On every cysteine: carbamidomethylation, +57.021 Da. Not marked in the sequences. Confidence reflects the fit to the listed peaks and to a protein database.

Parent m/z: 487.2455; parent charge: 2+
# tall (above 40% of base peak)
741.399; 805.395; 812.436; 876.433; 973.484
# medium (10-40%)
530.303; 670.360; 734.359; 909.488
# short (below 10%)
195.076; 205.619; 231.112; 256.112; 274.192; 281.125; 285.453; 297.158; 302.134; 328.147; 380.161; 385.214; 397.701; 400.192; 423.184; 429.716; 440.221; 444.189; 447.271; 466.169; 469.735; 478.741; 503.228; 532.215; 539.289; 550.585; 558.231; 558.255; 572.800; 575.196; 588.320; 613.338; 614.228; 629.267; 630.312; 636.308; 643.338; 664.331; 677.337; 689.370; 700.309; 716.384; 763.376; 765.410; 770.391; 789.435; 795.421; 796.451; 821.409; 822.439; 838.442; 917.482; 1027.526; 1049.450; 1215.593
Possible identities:
1. PAAGM(ox)NAAVR [secure, 99%]
Calculated mass: 972.4811 Da | Share of listed intensity explained: 76% | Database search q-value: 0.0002 | Precursor neutral mass: 972.476 Da | Cleavage: one end was not made by the enzyme | Stretches of unproven order: V9-R10
Explained peaks: b(4) 297.158, b(5) 444.189, y(5) 530.303, b(6) 558.231, y(6)-CH4SO 613.338, b(7) 629.267, b(8)-CH4SO 636.308, y(7)-CH4SO 670.360, y(6) 677.337, b(8) 700.309, y(7) 734.359, y(8)-CH4SO 741.399, y(8) 805.395, y(9)-CH4SO 812.436, y(9) 876.433, prec 973.484

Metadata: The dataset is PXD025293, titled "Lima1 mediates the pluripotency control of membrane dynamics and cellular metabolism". This sample is of Mus musculus origin. Experimental condition: treatment: proximity-dependent biotinylation of Lima1 interactors; extract: anti-biotin antibody enrichment of biotinylated peptides. Digestion: trypsin. The instrument used was timsTOF Pro. The software merged each recognised isotope cluster into one peak at charge 1.